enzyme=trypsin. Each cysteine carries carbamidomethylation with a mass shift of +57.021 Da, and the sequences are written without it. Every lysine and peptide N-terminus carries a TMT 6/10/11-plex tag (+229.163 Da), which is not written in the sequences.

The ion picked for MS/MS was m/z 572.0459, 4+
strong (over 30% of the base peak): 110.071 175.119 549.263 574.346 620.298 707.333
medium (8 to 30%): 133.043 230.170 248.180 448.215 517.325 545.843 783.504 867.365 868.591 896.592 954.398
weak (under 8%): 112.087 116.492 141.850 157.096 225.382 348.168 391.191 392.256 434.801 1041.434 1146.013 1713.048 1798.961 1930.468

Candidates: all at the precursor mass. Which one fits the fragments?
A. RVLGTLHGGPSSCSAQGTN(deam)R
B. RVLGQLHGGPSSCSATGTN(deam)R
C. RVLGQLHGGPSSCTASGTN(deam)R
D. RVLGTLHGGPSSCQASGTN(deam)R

The answer is RVLGQLHGGPSSCSATGTN(deam)R, option B. The number of matched b and y ions is 3 for A, 15 for B, 13 for C and 3 for D.

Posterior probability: 98%
Annotation:
* 110.071 = imm(H)
* 707.333 = y(7)
* 549.263 = y(5)
* 175.119 = y(1)
* 620.298 = y(6)
* 574.346 = b(9)++
* 133.043 = imm(C(cam))
* 230.170 = intact tag
* 448.215 = y(4)
* 896.592 = b(6)
* 868.591 = a(6)
* 545.843 = b(8)++
* 783.504 = b(5)
* 517.325 = b(7)++
* 954.398 = y(9)
* 867.365 = y(8)
* 392.256 = b(5)++
* 391.191 = y(3)
* 1041.434 = y(10)
* 112.087 = imm(R-NH3)